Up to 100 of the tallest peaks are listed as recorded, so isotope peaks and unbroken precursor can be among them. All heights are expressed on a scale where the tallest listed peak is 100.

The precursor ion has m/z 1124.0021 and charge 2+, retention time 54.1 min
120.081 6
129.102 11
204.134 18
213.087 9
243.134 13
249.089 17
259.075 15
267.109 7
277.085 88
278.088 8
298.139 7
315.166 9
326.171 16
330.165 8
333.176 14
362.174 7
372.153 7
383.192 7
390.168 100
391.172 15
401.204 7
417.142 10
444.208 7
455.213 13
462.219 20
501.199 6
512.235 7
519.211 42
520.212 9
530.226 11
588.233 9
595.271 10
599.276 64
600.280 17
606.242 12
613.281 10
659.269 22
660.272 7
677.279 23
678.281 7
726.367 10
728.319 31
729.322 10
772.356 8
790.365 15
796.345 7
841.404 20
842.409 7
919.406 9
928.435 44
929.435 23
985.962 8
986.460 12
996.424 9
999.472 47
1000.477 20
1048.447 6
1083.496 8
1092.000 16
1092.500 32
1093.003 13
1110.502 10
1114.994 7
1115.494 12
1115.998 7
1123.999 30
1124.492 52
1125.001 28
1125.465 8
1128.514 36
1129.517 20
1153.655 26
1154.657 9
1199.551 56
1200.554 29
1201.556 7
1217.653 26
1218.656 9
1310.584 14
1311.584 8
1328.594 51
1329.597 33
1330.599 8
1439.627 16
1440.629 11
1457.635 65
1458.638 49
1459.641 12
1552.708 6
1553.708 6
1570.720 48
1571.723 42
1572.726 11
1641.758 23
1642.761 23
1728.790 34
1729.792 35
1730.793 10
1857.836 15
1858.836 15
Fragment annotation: y2 = 204.134 | y3 = 333.176 | y4 = 462.219 | y5 = 599.276 | y6 = 728.319 | y7 = 841.404 | y8 = 928.435 | y9 = 999.472 | y10 = 1128.514 | y11 = 1199.551 | y12 = 1328.594 | y13 = 1457.635 | y14 = 1570.720 | y15 = 1641.758 | y16 = 1728.790 | y17 = 1857.836 | y18++ = 985.962 | b2 = 277.085 | b3 = 390.168 | b4 = 519.211 | b5 = 606.242 | b6 = 677.279 | b7 = 790.365 | b8 = 919.406 | b9 = 1048.447 | y1-H2O = 129.102 | y3-H2O = 315.166 | y4-H2O = 444.208 | y10-H2O = 1110.502 | y12-H2O = 1310.584 | y13-H2O = 1439.627 | y14-H2O = 1552.708 | b2-CH4SO = 213.087 | b2-H2O = 259.075 | b3-CH4SO = 326.171 | b4-CH4SO = 455.213 | b4-H2O = 501.199 | b5-H2O = 588.233 | b6-CH4SO = 613.281 | b6-H2O = 659.269 | b7-CH4SO = 726.367 | b7-H2O = 772.356 | a2 = 249.089 | a3 = 362.174 | precursor-CH4SO++ = 1092.000 | precursor-H2O++ = 1114.994 | precursor-NH3++ = 1115.494 | precursor++ = 1123.999 | int(EL) = 243.134 | int(EH) = 267.109 | int(LQ[Deamidated]S) = 330.165 | int(LQ[Deamidated]SA) = 401.204 | b2 13C = 278.088 | b3 13C = 391.172 | b4 13C = 520.212 | y5 13C = 600.280 | b6-H2O 13C = 660.272 | b6 13C = 678.281 | y6 13C = 729.322 | y7 13C = 842.409 | y8 13C = 929.435 | y18++ 13C = 986.460 | y9 13C = 1000.477 | precursor-CH4SO++ 13C = 1092.500 | precursor-CH4SO++ 13C2 = 1093.003 | precursor-NH3++ 13C = 1115.998 | precursor++ 13C = 1124.492 | precursor++ 13C2 = 1125.001 | y10 13C = 1129.517 | y11 13C = 1200.554 | y11 13C2 = 1201.556 | y12-H2O 13C = 1311.584 | y12 13C = 1329.597 | y12 13C2 = 1330.599 | y13-H2O 13C = 1440.629 | y13 13C = 1458.638 | y13 13C2 = 1459.641 | y14-H2O 13C = 1553.708 | y14 13C = 1571.723 | y14 13C2 = 1572.726 | y15 13C = 1642.761 | y16 13C = 1729.792 | y16 13C2 = 1730.793 | y17 13C = 1858.836
Candidate: M[Oxidation]ELQ[Deamidated]SALEEAEASLEHEEGK (99%)
Formula: C92H147N23O40S
Precursor mass error: +0.0 ppm
Bonds covered: 17 of 19
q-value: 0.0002
Source protein: Myosin-7 (MYH7, P12883)
Species: Homo sapiens
Observed mass: 2245.990 Da

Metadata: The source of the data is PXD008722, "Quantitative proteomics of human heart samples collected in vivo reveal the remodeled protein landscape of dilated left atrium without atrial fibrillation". Biological source: Homo sapiens. The protease here was trypsin. For these measurements the instrument was Q Exactive and fragmentation was done by HCD.